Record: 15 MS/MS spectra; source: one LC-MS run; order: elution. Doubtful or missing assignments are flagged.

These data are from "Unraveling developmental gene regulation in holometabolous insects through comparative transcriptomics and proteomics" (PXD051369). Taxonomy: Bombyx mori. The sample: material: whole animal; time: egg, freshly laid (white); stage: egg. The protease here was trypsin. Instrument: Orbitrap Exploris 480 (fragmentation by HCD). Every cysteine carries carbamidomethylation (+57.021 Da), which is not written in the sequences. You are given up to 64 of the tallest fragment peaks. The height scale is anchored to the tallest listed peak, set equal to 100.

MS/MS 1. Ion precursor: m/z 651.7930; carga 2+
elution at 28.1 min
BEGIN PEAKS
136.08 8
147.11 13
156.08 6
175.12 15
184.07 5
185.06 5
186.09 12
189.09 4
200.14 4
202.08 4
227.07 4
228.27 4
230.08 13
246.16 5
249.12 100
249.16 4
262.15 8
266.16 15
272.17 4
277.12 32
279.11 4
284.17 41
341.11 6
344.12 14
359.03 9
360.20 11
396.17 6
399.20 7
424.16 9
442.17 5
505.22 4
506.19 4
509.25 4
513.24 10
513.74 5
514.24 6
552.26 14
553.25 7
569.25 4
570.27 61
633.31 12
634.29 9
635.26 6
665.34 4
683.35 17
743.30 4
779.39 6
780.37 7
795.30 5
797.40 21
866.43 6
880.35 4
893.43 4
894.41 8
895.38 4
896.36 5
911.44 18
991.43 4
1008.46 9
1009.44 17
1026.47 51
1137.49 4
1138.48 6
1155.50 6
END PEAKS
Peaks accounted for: 147.11 y(1) +K | 284.17 y(2) +H | 399.20 y(3) +D | 513.24 y(4) +N | 570.27 y(5) +G | 683.35 y(6) +L | 797.40 y(7) +N | 911.44 y(8) +N | 1026.47 y(9) +N(deam) | 513.74 y(9)++ | 1155.50 y(10) +E | 277.12 b(2) +FE | 506.19 b(4) +N(deam)N | 266.16 y(2)-H2O | 552.26 y(5)-H2O | 665.34 y(6)-H2O | 779.39 y(7)-H2O | 780.37 y(7)-NH3 | 893.43 y(8)-H2O | 894.41 y(8)-NH3 | 1008.46 y(9)-H2O | 1009.44 y(9)-NH3 | 505.22 y(9)-NH3++ | 1138.48 y(10)-NH3 | 569.25 y(10)-H2O++ | 249.12 a(2) | 202.08 N(deam)N-CO internal | 230.08 N(deam)N internal | 344.12 N(deam)NN internal | 424.16 GNDH internal | 514.24 y(9)++ isotope
Sequence: FEN(deam)NNLGNDHK - near certain, 98%
Mods: deamidation on N3; Calculated monoisotopic mass: 1301.5636 Da; Mass error: +6.0 ppm

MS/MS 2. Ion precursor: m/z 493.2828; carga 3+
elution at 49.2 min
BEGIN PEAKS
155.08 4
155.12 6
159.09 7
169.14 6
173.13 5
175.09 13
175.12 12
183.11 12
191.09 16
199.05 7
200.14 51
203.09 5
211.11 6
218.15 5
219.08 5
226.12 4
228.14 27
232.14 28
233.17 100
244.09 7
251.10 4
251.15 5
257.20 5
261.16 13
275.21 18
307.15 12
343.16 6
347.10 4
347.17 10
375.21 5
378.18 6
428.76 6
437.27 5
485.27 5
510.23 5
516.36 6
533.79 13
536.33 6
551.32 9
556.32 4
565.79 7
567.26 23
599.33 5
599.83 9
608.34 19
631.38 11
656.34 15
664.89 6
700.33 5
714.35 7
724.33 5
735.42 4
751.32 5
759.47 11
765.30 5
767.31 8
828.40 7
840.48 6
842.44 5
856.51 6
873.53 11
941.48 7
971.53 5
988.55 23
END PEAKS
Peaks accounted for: 275.21 y(2) +KK | 516.36 y(4) +QI | 631.38 y(5) +D | 873.53 y(7) +NK | 988.55 y(8) +D | 551.32 y(9)++ +L | 608.34 y(10)++ +N | 664.89 y(11)++ +I | 261.16 b(2) +FI | 375.21 b(3) +N | 257.20 y(2)-H2O | 971.53 y(8)-NH3 | 599.83 y(10)-NH3++ | 700.33 b(6)-NH3 | 233.17 a(2) | 343.16 NLD internal | 485.27 KDQI internal
Sequence: FINLDNKDQIKK with an M+2 precursor - near certain, 99%
Mods: none; Calculated monoisotopic mass: 1474.8144 Da

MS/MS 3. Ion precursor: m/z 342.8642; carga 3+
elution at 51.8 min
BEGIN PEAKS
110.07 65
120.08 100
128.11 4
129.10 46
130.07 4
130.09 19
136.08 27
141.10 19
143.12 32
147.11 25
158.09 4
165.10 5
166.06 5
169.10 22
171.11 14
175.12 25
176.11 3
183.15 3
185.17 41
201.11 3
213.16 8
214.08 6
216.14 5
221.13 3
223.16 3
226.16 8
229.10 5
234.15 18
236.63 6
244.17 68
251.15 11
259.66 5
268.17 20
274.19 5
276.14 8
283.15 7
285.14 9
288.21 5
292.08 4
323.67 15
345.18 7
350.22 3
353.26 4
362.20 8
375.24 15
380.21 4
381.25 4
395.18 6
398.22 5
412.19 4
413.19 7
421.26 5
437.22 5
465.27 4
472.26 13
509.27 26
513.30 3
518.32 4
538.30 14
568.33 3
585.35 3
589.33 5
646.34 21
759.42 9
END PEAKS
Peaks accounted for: 147.11 y(1) +K | 234.15 y(2) +S | 362.20 y(3) +Q | 509.27 y(4) +F | 646.34 y(5) +H | 323.67 y(5)++ | 759.42 y(6) +I | 380.21 y(6)++ | 465.27 y(8)++ +AV | 169.10 b(2) +PA | 268.17 b(3) +V | 381.25 b(4) +I | 518.32 b(5) +H | 259.66 b(5)++ | 129.10 y(1)-H2O | 130.09 y(1)-NH3 | 216.14 y(2)-H2O | 345.18 y(3)-NH3 | 141.10 a(2) | 353.26 a(4) | 143.12 AV-CO internal | 171.11 AV internal | 185.17 VI-CO internal | 213.16 VI internal | 223.16 IH-CO internal | 251.15 IH internal | 276.14 FQ internal | 285.14 HF internal | 350.22 VIH internal | 398.22 IHF internal | 421.26 AVIH internal | 110.07 H immonium | 120.08 F immonium
Sequence: PAVIHFQSK - near certain, 99%
Mods: none; Calculated monoisotopic mass: 1025.5658 Da; Mass error: +4.8 ppm

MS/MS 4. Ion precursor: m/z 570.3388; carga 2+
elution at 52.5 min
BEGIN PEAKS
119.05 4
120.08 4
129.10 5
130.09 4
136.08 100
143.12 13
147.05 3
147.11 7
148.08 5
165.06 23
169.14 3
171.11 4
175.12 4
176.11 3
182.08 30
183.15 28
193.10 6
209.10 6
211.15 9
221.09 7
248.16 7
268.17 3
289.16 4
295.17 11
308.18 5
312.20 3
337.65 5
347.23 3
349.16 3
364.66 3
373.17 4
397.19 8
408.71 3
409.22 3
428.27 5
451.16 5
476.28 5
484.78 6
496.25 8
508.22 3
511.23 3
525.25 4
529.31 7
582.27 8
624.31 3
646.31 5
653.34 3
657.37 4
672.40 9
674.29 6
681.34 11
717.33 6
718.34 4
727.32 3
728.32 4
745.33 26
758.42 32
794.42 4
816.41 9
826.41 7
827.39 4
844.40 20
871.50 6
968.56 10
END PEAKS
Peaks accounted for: 175.12 y(1) +R | 428.27 y(4) +GPV | 529.31 y(5) +T | 657.37 y(6) +Q | 758.42 y(7) +T | 871.50 y(8) +I | 968.56 y(9) +P | 484.78 y(9)++ | 171.11 b(2) +AV | 268.17 b(3) +P | 476.28 y(9)-NH3++ | 143.12 a(2)
Sequence: AVPITQTGPVR with an M+1 precursor - near certain, 99%
Mods: none; Calculated monoisotopic mass: 1137.6506 Da

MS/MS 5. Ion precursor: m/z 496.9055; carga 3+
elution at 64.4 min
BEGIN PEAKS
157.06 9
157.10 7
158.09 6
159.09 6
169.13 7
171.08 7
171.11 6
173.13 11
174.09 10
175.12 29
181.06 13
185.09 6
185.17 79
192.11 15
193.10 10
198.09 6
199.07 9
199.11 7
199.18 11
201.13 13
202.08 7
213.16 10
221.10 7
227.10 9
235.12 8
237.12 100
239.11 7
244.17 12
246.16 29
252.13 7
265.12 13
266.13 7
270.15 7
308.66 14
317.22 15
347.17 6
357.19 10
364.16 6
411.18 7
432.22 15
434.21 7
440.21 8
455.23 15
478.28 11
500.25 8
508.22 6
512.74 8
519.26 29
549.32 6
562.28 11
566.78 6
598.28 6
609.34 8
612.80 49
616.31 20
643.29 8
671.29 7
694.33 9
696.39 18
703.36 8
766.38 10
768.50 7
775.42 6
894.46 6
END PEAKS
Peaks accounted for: 175.12 y(1) +R | 246.16 y(2) +A | 432.22 y(4) +GE | 519.26 y(5) +S | 616.31 y(6) +P | 308.66 y(6)++ | 512.74 y(10)++ | 562.28 y(11)++ +V | 612.80 y(12)++ +T | 694.33 y(13)++ +Y | 265.12 b(2) +TY | 158.09 y(1)-NH3 | 357.19 y(3)-H2O | 237.12 a(2) | 157.10 SP-CO internal | 173.13 TV-CO internal | 185.09 SP internal | 201.13 TV internal
Sequence: TYTVDIASPSGEAR and a sodium ion in place of a proton (+21.982 Da), position not fixed by the fragments - very likely, 90%

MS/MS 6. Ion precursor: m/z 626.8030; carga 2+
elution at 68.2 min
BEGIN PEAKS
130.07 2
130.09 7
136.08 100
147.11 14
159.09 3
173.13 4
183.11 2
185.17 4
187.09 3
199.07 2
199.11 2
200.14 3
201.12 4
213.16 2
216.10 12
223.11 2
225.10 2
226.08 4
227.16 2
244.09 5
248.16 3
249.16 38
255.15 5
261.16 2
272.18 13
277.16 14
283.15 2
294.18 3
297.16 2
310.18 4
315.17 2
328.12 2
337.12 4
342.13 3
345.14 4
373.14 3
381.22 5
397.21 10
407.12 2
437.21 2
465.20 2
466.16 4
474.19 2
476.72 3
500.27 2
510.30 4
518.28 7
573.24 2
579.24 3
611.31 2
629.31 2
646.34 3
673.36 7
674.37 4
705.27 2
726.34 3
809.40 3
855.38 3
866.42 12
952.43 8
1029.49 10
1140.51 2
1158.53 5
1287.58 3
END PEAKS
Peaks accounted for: 147.11 y(1) +K | 248.16 y(2) +T | 611.31 y(5) +YAE | 726.34 y(6) +D | 855.38 y(7) +E | 952.43 y(8) +P | 476.72 y(8)++ | 130.09 y(1)-NH3 | 272.18 a(2) | 342.13 PED internal | 465.20 YAET internal | 705.27 PEDYAE internal | 136.08 Y immonium | 159.09 W immonium
Sequence: WIPEDYAETK with an M+1 precursor - very likely, 85%; else something unlisted - long shot, 15%
Mods: none; Calculated monoisotopic mass: 1250.5819 Da

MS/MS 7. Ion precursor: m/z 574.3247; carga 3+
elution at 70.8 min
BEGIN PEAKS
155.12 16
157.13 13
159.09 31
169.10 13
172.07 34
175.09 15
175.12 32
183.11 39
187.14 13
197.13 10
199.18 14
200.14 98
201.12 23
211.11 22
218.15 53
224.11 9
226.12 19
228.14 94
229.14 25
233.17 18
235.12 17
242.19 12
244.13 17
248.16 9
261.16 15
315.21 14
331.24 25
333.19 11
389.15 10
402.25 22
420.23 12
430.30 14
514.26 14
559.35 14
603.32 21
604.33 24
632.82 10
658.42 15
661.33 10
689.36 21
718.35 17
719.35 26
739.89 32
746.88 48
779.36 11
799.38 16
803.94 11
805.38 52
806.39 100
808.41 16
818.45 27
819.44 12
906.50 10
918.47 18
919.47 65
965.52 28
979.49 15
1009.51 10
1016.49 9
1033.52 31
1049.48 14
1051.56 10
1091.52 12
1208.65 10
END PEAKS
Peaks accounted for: 218.15 y(2) +AK | 331.24 y(3) +L | 430.30 y(4) +V | 559.35 y(5) +E | 658.42 y(6) +V | 818.45 y(7) +C | 965.52 y(8) +F | 1208.65 y(10) +DK | 739.89 y(13)++ +GNV | 803.94 y(14)++ +K | 242.19 b(2) +IK | 200.14 y(2)-H2O | 201.12 y(2)-NH3
Sequence: IKGNVDKFCVEVLAK with an M+1 precursor - near certain, 99%
Mods: only the fixed ones; Calculated monoisotopic mass: 1718.9389 Da

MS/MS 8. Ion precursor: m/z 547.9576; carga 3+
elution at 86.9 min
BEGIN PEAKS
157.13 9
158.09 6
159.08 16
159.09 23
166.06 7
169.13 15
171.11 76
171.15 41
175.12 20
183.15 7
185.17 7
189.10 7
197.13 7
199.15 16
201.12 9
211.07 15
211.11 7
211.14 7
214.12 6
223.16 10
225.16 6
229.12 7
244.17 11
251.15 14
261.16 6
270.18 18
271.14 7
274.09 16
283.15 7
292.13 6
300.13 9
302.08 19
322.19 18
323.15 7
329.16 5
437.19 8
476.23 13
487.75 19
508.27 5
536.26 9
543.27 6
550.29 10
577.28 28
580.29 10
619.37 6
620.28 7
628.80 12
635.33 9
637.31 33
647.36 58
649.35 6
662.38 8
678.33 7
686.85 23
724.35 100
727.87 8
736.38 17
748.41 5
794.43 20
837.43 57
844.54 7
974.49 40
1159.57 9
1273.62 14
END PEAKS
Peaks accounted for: 175.12 y(1) +R | 329.16 y(3) +D(-h2o)G | 476.23 y(4) +F | 577.28 y(5) +T | 724.35 y(6) +F | 837.43 y(7) +I | 974.49 y(8) +H | 487.75 y(8)++ | 1159.57 y(10) +GQ | 580.29 y(10)++ | 1273.62 y(11) +N | 637.31 y(11)++ | 686.85 y(12)++ +V | 736.38 y(13)++ +V | 171.11 b(2) +AV | 270.18 b(3) +V | 158.09 y(1)-NH3 | 543.27 y(9)-NH3++ | 628.80 y(11)-NH3++ | 678.33 y(12)-NH3++ | 727.87 y(13)-NH3++ | 171.15 VV-CO internal | 199.15 VV internal | 214.12 VN internal | 223.16 HI-CO internal | 251.15 HI internal | 261.16 IF internal | 271.14 VNG internal | 300.13 NGQ internal | 323.15 GQH internal
Sequence: AVVVNGQHIFTFD(-h2o)GR - very likely, 85%; else something unlisted - long shot, 15%
Mods: dehydration on D13; Calculated monoisotopic mass: 1640.8423 Da; Mass error: +5.3 ppm

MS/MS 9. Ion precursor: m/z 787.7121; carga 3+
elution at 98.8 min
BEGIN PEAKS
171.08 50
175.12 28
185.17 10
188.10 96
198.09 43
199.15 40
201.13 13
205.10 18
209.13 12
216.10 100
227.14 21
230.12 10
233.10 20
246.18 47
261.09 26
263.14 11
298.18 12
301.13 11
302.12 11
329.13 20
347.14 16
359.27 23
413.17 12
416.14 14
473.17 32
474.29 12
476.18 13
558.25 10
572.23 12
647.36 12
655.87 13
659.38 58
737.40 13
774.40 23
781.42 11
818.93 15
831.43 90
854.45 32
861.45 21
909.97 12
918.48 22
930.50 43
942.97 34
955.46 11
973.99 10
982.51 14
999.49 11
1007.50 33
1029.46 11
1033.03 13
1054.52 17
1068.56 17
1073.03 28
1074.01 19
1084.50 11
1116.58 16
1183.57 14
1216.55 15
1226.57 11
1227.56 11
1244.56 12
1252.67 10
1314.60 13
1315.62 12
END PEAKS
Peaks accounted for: 175.12 y(1) +R | 781.42 y(13)++ | 861.45 y(14)++ +C | 942.97 y(15)++ +Y | 1007.50 y(16)++ +E | 1073.03 y(17)++ +M | 216.10 b(2) +NT | 347.14 b(3) +M | 476.18 b(4) +E | 854.45 y(8)-H2O | 1252.67 y(11)-H2O | 198.09 b(2)-H2O | 329.13 b(3)-H2O | 1084.50 b(18)-H2O++ | 188.10 a(2)
Sequence: NTMEYCYKLWVGNGQEIVR with an M+1 precursor - likely, 80%; else something unlisted - long shot, 20%

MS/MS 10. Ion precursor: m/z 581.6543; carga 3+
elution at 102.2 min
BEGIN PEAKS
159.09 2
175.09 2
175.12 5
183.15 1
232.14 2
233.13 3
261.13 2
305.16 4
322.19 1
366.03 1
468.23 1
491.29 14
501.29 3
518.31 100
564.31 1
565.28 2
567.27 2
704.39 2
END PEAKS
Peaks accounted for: -
Sequence: unknown

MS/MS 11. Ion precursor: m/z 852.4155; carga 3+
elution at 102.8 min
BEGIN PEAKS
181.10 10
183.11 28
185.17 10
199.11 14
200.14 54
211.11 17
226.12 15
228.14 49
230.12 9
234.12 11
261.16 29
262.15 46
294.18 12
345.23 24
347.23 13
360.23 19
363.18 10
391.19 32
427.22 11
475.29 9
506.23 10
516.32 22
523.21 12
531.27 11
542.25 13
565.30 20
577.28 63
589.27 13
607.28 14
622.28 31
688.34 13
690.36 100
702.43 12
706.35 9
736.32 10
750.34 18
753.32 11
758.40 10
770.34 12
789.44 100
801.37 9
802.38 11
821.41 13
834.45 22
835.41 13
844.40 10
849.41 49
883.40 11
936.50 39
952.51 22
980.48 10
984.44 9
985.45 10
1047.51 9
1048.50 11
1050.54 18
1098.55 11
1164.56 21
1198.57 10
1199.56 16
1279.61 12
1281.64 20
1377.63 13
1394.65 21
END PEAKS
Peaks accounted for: 262.15 y(2) +SR | 391.19 y(3) +E | 577.28 y(4) +W | 690.36 y(5) +L | 789.44 y(6) +V | 936.50 y(7) +F | 1050.54 y(8) +N | 1164.56 y(9) +N | 1279.61 y(10) +D | 1394.65 y(11) +D | 228.14 b(2) +LN | 750.34 b(6) | 849.41 b(7) +V | 1047.51 b(9) +PT | 883.40 b(15)++ | 1377.63 y(11)-NH3 | 844.40 y(14)-H2O++ | 211.11 b(2)-NH3 | 801.37 b(14)-NH3++ | 980.48 b(17)-H2O++ | 200.14 a(2) | 821.41 a(7) | 181.10 PT-H2O internal | 199.11 PT internal | 226.12 PQ internal | 360.23 FVL internal | 363.18 PQH internal | 427.22 PTLD internal | 523.21 PQHC internal | 542.25 PTLDD internal | 622.28 PQHCV internal
Sequence: LNPQHCVPTLDDNNFVLWESR with an M+1 precursor - near certain, 99%
Mods: only the fixed ones; Calculated monoisotopic mass: 2553.2071 Da

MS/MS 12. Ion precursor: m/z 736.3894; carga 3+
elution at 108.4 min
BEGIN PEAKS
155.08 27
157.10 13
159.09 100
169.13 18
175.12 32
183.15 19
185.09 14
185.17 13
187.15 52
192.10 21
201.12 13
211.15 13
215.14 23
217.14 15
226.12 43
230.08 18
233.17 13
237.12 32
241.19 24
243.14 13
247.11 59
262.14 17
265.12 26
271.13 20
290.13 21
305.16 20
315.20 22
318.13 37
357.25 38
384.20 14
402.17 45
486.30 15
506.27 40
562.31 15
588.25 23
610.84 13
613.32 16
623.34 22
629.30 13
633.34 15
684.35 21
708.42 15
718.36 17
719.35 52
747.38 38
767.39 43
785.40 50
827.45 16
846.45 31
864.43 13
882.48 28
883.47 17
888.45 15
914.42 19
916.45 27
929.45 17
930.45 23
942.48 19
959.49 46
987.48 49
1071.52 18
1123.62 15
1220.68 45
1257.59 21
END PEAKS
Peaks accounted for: 357.25 y(3) +PLK | 882.48 y(7) | 1123.62 y(10) +GAL | 1220.68 y(11) +P | 610.84 y(11)++ | 613.32 b(5) | 684.35 b(6) +A | 785.40 b(7) +T | 916.45 b(8) +M | 987.48 b(9) +A | 767.39 b(7)-H2O | 384.20 b(7)-H2O++ | 888.45 a(8) | 959.49 a(9) | 226.12 APG internal
Sequence: RDMPIATMAPGALSFYQPLK - very likely, 90%
Mods: none; Calculated monoisotopic mass: 2206.1279 Da; Mass error: +8.4 ppm

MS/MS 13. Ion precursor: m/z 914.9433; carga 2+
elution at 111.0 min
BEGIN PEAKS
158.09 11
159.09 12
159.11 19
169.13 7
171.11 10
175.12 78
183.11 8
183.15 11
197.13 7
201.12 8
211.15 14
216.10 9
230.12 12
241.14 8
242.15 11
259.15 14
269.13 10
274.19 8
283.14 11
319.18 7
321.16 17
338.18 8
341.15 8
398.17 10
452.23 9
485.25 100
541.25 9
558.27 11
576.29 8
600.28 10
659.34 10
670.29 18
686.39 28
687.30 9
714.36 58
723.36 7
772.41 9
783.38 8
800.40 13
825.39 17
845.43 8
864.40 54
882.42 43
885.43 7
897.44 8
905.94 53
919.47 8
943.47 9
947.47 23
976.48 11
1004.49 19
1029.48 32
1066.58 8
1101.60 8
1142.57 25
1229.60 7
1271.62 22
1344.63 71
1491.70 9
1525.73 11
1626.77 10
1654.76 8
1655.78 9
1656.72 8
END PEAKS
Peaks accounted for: 175.12 y(1) +R | 338.18 y(2) +Y | 485.25 y(3) +F | 600.28 y(4) +D | 825.39 y(6) +PQ | 882.42 y(7) +G | 1029.48 y(8) +F | 1142.57 y(9) +L | 1271.62 y(10) +E | 714.36 y(11)++ +R | 558.27 b(4) | 800.40 b(6) +EL | 947.47 b(7) +F | 1004.49 b(8) +G | 1229.60 b(10) +PQ | 1344.63 b(11) +D | 1491.70 b(12) +F | 1654.76 b(13) +Y | 158.09 y(1)-NH3 | 321.16 y(2)-NH3 | 864.40 y(7)-H2O | 269.13 b(2)-H2O | 541.25 b(4)-NH3 | 670.29 b(5)-NH3 | 783.38 b(6)-NH3 | 259.15 a(2) | 772.41 a(6) | 919.47 a(7) | 1626.77 a(13) | 905.94 precursor-H2O++ | 283.14 GPQ internal | 341.15 PQD internal | 398.17 GPQD internal | 1655.78 b(13) isotope
Sequence: (+26)-LM(ox)DRELFGPQDFYR - very likely, 85%; else something unlisted - long shot, 15%
Mods: an acetaldehyde adduct on the N-terminus and oxidation on M2; Calculated monoisotopic mass: 1827.8614 Da; Mass error: +5.8 ppm

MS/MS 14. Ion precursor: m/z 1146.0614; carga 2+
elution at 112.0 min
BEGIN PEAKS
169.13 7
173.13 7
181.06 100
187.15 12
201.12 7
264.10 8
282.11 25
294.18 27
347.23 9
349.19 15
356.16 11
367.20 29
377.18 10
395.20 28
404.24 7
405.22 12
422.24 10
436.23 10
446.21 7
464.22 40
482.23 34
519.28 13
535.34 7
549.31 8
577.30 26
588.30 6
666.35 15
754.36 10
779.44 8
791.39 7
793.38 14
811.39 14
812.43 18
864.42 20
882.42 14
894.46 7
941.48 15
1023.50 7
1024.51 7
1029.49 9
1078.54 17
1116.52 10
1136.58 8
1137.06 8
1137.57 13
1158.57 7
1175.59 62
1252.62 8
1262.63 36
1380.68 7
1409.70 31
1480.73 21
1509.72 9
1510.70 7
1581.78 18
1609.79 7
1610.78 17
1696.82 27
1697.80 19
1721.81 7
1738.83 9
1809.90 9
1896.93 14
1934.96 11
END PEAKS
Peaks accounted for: -
Sequence: none found

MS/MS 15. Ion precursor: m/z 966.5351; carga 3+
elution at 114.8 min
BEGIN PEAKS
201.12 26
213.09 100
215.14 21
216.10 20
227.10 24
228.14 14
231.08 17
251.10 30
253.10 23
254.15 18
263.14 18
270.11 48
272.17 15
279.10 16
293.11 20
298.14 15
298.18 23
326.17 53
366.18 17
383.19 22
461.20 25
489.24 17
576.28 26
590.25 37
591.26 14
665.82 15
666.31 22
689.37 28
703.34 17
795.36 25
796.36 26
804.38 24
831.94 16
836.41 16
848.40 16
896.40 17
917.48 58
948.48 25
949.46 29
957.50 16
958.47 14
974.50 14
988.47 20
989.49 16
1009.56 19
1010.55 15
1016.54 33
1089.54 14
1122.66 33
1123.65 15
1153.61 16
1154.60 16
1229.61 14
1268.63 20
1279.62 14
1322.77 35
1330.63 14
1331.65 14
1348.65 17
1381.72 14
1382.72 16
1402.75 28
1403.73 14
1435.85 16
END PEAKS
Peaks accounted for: 1009.56 y(8) | 1122.66 y(9) +L | 1322.77 y(11) +SI | 1435.85 y(12) +I | 974.50 b(9) | 1089.54 b(10) +D | 1348.65 b(13) +STA | 1330.63 b(13)-H2O
Sequence: VDGGYQQLLDSTAIISILETYLLDKK with an M+1 precursor - toss-up, 60%; else something unlisted - toss-up, 40%